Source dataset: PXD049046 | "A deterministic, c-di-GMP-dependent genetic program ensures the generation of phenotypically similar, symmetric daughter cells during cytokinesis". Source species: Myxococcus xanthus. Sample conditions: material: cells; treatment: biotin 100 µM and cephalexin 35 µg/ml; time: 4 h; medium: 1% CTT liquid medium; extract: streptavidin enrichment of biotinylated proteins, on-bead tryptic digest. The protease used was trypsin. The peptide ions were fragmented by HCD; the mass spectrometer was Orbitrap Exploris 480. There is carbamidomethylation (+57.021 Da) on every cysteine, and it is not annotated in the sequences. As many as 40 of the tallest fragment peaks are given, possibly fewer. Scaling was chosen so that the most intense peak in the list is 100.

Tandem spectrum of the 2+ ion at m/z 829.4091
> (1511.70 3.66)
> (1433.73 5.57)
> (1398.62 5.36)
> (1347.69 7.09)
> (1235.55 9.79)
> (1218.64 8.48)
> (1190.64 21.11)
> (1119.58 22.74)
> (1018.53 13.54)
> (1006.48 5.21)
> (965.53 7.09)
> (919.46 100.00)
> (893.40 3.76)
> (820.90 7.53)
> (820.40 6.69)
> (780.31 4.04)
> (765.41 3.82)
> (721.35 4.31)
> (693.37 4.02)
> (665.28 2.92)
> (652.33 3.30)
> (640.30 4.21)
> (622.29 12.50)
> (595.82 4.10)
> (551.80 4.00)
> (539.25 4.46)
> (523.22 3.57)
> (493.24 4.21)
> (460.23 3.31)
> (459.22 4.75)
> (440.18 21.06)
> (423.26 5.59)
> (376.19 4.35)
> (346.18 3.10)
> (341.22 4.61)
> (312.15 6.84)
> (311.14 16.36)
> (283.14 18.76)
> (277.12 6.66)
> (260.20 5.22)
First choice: YFEVTVPEGAYNLR (prob. 90%)
Mods: none; Molecular formula: C77H112N18O23; Theoretical neutral mass: 1656.8148 Da; Cleavages seen: 6 of 13; Neutral mass: 1656.804 Da
Annotation:
y_6	693.37
y_8	919.46
y_8(2+)	460.23
y_9	1018.53
y_10	1119.58
y_11	1218.64
y_12	1347.69
b_2	311.14
b_3	440.18
b_4	539.25
b_5	640.30
b_5-H2O	622.29
b_6-H2O	721.35
a_2	283.14
precursor-H2O(2+)	820.40
precursor-NH3(2+)	820.90
int. FE	277.12
int. FEV	376.19